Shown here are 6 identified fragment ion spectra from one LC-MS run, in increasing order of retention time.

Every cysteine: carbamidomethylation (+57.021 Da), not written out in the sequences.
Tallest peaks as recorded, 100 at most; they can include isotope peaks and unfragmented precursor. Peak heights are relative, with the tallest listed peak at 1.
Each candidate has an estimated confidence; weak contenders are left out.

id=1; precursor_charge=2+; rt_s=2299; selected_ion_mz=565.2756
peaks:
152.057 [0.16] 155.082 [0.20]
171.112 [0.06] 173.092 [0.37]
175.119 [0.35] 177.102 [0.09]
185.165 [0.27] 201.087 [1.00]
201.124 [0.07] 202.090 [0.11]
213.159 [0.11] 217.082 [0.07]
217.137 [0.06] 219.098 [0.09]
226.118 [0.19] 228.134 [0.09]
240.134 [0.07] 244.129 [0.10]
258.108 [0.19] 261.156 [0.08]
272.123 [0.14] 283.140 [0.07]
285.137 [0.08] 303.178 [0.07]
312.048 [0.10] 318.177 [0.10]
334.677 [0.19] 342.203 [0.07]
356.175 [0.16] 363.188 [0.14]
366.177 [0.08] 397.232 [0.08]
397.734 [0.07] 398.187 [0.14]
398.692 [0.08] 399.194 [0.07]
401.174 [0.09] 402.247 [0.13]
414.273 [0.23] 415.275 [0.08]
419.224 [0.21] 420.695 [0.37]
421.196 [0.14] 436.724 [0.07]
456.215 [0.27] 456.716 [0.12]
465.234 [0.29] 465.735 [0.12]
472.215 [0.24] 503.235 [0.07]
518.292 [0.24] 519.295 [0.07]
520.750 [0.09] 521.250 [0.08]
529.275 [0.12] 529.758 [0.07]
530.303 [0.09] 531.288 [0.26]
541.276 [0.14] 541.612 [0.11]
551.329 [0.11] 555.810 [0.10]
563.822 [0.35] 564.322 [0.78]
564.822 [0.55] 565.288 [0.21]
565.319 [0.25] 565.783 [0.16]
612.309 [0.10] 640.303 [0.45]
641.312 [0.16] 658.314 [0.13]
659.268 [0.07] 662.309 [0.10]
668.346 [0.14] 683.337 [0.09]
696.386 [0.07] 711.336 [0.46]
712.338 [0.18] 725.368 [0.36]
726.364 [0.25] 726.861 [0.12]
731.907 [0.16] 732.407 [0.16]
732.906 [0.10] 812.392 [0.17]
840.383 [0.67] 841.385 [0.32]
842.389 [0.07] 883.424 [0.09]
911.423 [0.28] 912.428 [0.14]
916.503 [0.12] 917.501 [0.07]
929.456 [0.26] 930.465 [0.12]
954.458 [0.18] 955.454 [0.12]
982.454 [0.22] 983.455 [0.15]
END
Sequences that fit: {"AEGFGHEVQR": "good"}
Chemical formula: C48H72N16O16; Theoretical neutral mass: 1128.5312 Da; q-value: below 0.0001; Protein's organism: Ruegeria pomeroyi
Assignments: 175.119 (y1+); 303.178 (y2+); 402.247 (y3+); 531.288 (y4+); 668.346 (y5+); 334.677 (y5++); 725.368 (y6+); 363.188 (y6++); 436.724 (y7++); 929.456 (y8+); 465.234 (y8++); 529.758 (y9++); 201.087 (b2+); 258.108 (b3+); 520.750 (y9-H2O++); 173.092 (a2+); 366.177 (internal-HEV); 202.090 (b2+ isotope); 465.735 (y8++ isotope); 521.250 (y9-H2O++ isotope); 930.465 (y8+ isotope)

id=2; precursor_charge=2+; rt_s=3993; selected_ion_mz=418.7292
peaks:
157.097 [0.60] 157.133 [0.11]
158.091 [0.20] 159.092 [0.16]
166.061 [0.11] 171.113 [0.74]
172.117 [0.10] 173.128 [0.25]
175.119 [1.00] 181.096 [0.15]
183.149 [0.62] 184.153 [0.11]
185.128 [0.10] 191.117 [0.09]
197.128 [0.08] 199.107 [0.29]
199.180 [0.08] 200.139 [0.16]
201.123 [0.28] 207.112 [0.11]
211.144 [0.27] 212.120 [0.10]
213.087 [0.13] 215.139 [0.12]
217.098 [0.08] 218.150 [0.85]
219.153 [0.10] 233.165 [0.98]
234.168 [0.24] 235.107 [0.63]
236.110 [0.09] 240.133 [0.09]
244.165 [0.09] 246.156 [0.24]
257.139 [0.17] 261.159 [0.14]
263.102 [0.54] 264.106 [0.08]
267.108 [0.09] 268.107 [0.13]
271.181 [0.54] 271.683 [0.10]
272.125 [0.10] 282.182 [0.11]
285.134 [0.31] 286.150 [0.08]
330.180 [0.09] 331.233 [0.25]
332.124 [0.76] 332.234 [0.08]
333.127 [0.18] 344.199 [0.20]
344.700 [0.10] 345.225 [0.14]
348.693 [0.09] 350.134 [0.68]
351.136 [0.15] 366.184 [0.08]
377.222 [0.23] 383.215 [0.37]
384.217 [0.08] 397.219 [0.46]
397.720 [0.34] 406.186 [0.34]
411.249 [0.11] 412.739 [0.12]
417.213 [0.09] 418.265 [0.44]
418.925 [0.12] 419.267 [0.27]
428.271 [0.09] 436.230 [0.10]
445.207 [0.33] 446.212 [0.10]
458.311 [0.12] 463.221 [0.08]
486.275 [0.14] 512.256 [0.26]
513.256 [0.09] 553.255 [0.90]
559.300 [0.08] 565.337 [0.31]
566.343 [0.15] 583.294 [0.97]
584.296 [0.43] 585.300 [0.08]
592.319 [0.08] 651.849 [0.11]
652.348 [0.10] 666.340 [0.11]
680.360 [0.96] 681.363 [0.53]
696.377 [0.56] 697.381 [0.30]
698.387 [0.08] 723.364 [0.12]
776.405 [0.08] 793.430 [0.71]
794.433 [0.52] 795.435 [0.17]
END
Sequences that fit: {"GVDFSIAK": "good"}
Chemical formula: C38H61N9O12; Theoretical neutral mass: 835.4440 Da; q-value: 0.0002; Protein's organism: Ruegeria pomeroyi
Assignments: 218.150 (y2+); 331.233 (y3+); 565.337 (y5+); 680.360 (y6+); 157.097 (b2+); 272.125 (b3+); 200.139 (y2-H2O+); 201.123 (y2-NH3+); 219.153 (y2+ isotope); 332.234 (y3+ isotope); 566.343 (y5+ isotope); 681.363 (y6+ isotope)

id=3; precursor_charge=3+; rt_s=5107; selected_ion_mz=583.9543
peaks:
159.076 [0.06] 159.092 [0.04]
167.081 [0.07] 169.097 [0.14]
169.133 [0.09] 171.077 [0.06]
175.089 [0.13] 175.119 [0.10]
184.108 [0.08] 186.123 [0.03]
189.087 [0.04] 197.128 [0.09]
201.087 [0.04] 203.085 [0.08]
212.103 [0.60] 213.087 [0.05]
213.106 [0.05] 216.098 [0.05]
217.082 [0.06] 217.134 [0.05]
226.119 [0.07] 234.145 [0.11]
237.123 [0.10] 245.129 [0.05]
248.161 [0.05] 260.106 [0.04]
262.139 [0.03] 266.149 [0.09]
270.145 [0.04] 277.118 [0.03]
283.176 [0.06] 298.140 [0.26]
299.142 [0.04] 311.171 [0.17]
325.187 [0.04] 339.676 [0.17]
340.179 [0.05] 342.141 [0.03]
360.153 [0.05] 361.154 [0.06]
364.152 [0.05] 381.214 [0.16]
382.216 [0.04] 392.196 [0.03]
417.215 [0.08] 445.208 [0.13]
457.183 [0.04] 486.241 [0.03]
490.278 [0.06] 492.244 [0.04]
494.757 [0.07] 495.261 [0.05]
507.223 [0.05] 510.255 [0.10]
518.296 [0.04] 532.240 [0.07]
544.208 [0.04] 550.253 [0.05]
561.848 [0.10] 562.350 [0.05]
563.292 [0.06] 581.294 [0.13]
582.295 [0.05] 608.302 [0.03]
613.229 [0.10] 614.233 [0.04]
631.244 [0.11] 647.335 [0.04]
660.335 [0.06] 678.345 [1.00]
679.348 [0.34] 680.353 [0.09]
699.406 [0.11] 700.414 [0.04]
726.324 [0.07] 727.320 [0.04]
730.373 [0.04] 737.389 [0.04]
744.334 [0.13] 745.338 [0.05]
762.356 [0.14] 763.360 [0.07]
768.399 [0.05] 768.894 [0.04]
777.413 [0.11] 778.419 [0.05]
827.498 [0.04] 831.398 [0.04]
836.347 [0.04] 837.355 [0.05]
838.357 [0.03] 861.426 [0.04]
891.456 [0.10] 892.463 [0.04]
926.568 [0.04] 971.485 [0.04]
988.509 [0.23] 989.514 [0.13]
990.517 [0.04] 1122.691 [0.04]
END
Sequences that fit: {"MAGTGGSSLPNVPAEFSK": "firm"}
Chemical formula: C75H120N20O26S; Theoretical neutral mass: 1748.8403 Da; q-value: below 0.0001; Protein's organism: Ruegeria pomeroyi
Assignments: 234.145 (y2+); 381.214 (y3+); 510.255 (y4+); 581.294 (y5+); 678.345 (y6+); 339.676 (y6++); 777.413 (y7+); 891.456 (y8+); 988.509 (y9+); 494.757 (y9++); 203.085 (b2+); 260.106 (b3+); 361.154 (b4+); 492.244 (y4-H2O+); 660.335 (y6-H2O+); 971.485 (y9-NH3+); 486.241 (y9-NH3++); 457.183 (b6-H2O+); 631.244 (b8-H2O+); 744.334 (b9-H2O+); 175.089 (a2+); 159.076 (internal-GT); 169.097 (internal-PA); 169.133 (internal-VP-CO); 184.108 (internal-PN-CO); 197.128 (internal-VP); 201.087 (internal-AE); 212.103 (internal-PN); 216.098 (internal-GTG); 277.118 (internal-EF); 298.140 (internal-PAE); 311.171 (internal-PNV); 325.187 (internal-LPN); 364.152 (internal-EFS); 445.208 (internal-PAEF); 532.240 (internal-PAEFS); 608.302 (internal-PNVPAE); 213.106 (internal-PN isotope); 299.142 (internal-PAE isotope); 340.179 (y6++ isotope); 382.216 (y3+ isotope); 495.261 (y9++ isotope); 582.295 (y5+ isotope); 679.348 (y6+ isotope); 680.353 (y6+ 2nd isotope); 745.338 (b9-H2O+ isotope); 778.419 (y7+ isotope); 892.463 (y8+ isotope); 989.514 (y9+ isotope); 990.517 (y9+ 2nd isotope)

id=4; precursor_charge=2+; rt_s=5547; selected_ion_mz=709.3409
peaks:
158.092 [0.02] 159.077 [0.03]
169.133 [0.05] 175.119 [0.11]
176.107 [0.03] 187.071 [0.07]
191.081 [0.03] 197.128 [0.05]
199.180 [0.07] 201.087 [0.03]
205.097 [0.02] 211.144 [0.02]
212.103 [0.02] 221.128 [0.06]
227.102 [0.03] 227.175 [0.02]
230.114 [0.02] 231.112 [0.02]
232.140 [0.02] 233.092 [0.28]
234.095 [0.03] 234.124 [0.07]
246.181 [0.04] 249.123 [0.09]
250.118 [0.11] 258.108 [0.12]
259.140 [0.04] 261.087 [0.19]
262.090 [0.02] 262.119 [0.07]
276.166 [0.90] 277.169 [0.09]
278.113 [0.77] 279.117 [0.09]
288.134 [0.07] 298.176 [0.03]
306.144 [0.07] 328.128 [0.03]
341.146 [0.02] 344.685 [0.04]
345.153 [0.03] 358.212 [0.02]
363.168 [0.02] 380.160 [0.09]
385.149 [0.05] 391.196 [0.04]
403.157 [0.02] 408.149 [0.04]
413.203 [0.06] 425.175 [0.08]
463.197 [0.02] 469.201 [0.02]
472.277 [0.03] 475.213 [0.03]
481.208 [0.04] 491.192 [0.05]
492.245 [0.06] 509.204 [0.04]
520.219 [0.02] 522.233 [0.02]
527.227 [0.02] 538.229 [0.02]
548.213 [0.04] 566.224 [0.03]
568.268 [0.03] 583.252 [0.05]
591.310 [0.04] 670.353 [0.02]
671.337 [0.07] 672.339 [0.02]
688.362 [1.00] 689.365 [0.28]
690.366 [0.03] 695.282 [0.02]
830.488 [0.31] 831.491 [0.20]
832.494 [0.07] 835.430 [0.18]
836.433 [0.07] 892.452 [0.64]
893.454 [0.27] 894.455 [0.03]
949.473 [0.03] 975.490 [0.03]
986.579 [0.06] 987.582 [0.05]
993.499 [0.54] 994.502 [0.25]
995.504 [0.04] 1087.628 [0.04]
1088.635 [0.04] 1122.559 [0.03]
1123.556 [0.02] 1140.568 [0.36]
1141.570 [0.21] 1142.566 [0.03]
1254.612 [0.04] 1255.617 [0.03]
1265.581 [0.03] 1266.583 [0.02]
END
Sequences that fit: {"YNFTGFPVTDTR": "firm"}
Chemical formula: C65H92N16O20; Theoretical neutral mass: 1416.6674 Da; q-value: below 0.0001; Protein's organism: Ruegeria pomeroyi
Assignments: 175.119 (y1+); 276.166 (y2+); 391.196 (y3+); 492.245 (y4+); 591.310 (y5+); 688.362 (y6+); 344.685 (y6++); 835.430 (y7+); 892.452 (y8+); 993.499 (y9+); 1140.568 (y10+); 1254.612 (y11+); 278.113 (b2+); 583.252 (b5+); 158.092 (y1-NH3+); 259.140 (y2-NH3+); 475.213 (y4-NH3+); 670.353 (y6-H2O+); 671.337 (y6-NH3+); 975.490 (y9-H2O+); 1122.559 (y10-H2O+); 261.087 (b2-NH3+); 509.204 (b4-NH3+); 566.224 (b5-NH3+); 250.118 (a2+); 159.077 (internal-TG); 169.133 (internal-PV-CO); 197.128 (internal-PV); 205.097 (internal-GF); 221.128 (internal-FT-CO); 231.112 (internal-FT-H2O); 234.124 (internal-NF-CO); 249.123 (internal-FT); 262.119 (internal-NF); 288.134 (internal-FTG-H2O); 298.176 (internal-PVT); 306.144 (internal-FTG); 345.153 (internal-NFT-H2O); 363.168 (internal-NFT); 413.203 (internal-PVTD); 262.090 (b2-NH3+ isotope); 277.169 (y2+ isotope); 279.117 (b2+ isotope); 672.339 (y6-NH3+ isotope); 689.365 (y6+ isotope); 690.366 (y6+ 2nd isotope); 836.433 (y7+ isotope); 893.454 (y8+ isotope); 894.455 (y8+ 2nd isotope); 994.502 (y9+ isotope); 995.504 (y9+ 2nd isotope); 1123.556 (y10-H2O+ isotope); 1141.570 (y10+ isotope); 1142.566 (y10+ 2nd isotope); 1255.617 (y11+ isotope)

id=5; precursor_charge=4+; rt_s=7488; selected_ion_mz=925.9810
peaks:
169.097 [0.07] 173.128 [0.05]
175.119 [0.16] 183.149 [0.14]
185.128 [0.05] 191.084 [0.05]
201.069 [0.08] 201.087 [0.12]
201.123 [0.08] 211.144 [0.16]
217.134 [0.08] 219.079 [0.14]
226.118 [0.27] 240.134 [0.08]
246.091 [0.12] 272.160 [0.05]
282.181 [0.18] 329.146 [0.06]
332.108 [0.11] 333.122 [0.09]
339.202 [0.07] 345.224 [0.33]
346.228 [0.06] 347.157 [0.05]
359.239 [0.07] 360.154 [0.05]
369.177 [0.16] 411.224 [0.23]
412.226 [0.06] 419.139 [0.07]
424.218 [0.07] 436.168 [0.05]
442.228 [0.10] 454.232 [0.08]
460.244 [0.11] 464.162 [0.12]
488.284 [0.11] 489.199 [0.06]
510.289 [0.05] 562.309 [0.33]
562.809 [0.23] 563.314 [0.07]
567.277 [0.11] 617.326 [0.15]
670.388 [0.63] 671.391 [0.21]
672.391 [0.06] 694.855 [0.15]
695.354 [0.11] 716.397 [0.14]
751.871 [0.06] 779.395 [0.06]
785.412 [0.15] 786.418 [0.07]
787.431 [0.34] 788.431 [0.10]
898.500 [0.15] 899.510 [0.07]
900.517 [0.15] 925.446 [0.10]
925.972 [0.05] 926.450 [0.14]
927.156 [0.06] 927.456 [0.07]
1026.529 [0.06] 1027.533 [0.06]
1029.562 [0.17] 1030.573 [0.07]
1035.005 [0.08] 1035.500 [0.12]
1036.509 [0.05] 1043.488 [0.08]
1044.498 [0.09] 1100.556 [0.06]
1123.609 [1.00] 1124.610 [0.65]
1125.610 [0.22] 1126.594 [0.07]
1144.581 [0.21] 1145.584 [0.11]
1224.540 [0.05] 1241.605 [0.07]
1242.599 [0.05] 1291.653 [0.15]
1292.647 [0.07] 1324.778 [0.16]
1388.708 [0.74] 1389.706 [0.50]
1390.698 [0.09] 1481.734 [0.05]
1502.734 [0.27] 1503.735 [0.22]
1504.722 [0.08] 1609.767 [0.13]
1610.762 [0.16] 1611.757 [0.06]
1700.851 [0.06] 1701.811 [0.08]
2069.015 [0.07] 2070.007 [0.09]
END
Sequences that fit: {"LSSTAPEYDRPWVPTPAAEPLAEVPQIDPIDGLR": "good"}
Chemical formula: C167H258N42O53; Theoretical neutral mass: 3699.8784 Da; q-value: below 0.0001; Protein's organism: Ruegeria pomeroyi
Assignments: 175.119 (y1+); 345.224 (y3+); 670.388 (y6+); 785.412 (y7+); 898.500 (y8+); 1123.609 (y10+); 562.309 (y10++); 201.123 (b2+); 460.244 (b5+); 1502.734 (b13+); 751.871 (b13++); 1700.851 (b15+); 2069.015 (b19+); 1035.005 (b19++); 442.228 (b5-H2O+); 173.128 (a2+); 925.972 (prec++++); 240.134 (internal-PAA); 282.181 (internal-PLA); 339.202 (internal-PQI); 347.157 (internal-SSTA); 369.177 (internal-PAAE); 411.224 (internal-AEPL); 454.232 (internal-EVPQ); 510.289 (internal-PLAEV); 567.277 (internal-PTPAAE); 346.228 (y3+ isotope); 412.226 (internal-AEPL isotope); 562.809 (y10++ isotope); 563.314 (y10++ 2nd isotope); 671.391 (y6+ isotope); 672.391 (y6+ 2nd isotope); 786.418 (y7+ isotope); 899.510 (y8+ isotope); 1035.500 (b19++ isotope); 1124.610 (y10+ isotope); 1125.610 (y10+ 2nd isotope); 1503.735 (b13+ isotope); 2070.007 (b19+ isotope)
Looks chimeric with: MSMNPFDEIAVEEAIR (2+, m/z 926.43): 219.079 (b2+); 359.239 (y3+); 464.162 (b4+); 488.284 (y4+); 617.326 (y5+); 716.397 (y6+); 787.431 (y7+); 900.517 (y8+); 1029.562 (y9+); 1144.581 (y10+); 1291.653 (y11+); 1388.708 (y12+)

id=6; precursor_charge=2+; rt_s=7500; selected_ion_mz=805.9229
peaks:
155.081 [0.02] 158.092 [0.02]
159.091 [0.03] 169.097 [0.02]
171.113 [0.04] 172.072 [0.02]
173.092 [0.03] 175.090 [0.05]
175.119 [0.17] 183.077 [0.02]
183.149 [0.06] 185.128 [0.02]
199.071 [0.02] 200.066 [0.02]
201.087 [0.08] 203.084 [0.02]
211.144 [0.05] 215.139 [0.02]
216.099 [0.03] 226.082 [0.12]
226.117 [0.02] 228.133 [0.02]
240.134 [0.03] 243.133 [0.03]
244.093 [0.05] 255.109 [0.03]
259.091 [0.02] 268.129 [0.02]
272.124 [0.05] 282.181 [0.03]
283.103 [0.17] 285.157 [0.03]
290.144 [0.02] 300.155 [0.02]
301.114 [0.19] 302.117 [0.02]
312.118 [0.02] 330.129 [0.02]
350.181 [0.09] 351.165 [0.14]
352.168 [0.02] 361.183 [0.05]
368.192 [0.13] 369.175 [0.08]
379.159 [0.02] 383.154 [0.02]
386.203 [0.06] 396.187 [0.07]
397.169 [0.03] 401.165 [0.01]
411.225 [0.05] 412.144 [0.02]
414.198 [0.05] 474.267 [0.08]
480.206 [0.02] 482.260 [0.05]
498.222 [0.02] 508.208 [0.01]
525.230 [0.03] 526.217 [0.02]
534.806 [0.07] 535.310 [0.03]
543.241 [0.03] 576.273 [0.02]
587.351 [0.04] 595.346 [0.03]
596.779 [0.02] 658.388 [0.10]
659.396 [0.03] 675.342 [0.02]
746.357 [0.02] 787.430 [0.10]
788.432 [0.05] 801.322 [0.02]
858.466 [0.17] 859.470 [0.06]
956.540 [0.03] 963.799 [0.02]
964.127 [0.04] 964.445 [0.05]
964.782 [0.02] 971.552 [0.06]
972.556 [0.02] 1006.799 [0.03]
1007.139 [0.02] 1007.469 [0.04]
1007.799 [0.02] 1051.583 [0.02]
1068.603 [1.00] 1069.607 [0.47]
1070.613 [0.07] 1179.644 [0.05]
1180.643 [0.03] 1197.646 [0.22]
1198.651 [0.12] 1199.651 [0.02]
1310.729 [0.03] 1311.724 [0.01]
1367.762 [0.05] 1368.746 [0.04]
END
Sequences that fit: {"ENGLEPLAEAILADR": "firm"}
Chemical formula: C69H115N19O25; Theoretical neutral mass: 1609.8312 Da; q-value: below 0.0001; Protein's organism: Ruegeria pomeroyi
Assignments: 175.119 (y1+); 290.144 (y2+); 361.183 (y3+); 474.267 (y4+); 587.351 (y5+); 658.388 (y6+); 787.430 (y7+); 858.466 (y8+); 971.552 (y9+); 1068.603 (y10+); 534.806 (y10++); 1197.646 (y11+); 1310.729 (y12+); 1367.762 (y13+); 244.093 (b2+); 301.114 (b3+); 414.198 (b4+); 543.241 (b5+); 158.092 (y1-NH3+); 1051.583 (y10-NH3+); 1179.644 (y11-H2O+); 226.082 (b2-H2O+); 283.103 (b3-H2O+); 396.187 (b4-H2O+); 397.169 (b4-NH3+); 525.230 (b5-H2O+); 526.217 (b5-NH3+); 1007.469 (b10-NH3+); 216.099 (a2+); 386.203 (a4+); 171.113 (internal-GL); 172.072 (internal-NG); 173.092 (internal-AE-CO); 183.077 (internal-AE-H2O); 183.149 (internal-PL-CO); 185.128 (internal-LA); 201.087 (internal-AE); 211.144 (internal-PL); 215.139 (internal-LE-CO); 243.133 (internal-LE); 272.124 (internal-AEA); 282.181 (internal-PLA); 285.157 (internal-NGL); 300.155 (internal-GLE); 411.225 (internal-EPLA); 482.260 (internal-PLAEA); 595.346 (internal-PLAEAI); 302.117 (b3+ isotope); 535.310 (y10++ isotope); 659.396 (y6+ isotope); 788.432 (y7+ isotope); 859.470 (y8+ isotope); 972.556 (y9+ isotope); 1069.607 (y10+ isotope); 1070.613 (y10+ 2nd isotope); 1180.643 (y11-H2O+ isotope); 1198.651 (y11+ isotope); 1199.651 (y11+ 2nd isotope); 1311.724 (y12+ isotope)

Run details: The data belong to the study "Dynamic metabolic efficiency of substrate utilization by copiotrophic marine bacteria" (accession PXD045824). Species in the dataset: Alteromonas macleodii and Ruegeria pomeroyi DSS-3. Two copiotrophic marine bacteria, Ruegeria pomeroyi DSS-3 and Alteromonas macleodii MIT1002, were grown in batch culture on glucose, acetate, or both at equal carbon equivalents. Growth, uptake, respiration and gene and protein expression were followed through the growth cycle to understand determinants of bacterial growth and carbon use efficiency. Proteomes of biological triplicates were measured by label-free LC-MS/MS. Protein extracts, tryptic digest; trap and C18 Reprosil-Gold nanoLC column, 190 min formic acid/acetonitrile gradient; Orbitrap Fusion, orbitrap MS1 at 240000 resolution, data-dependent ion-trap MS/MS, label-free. Sample details: strain: DSS-3; material: cells; medium: glucose + acetate. Digestion protease: trypsin. Instrument | Orbitrap Fusion.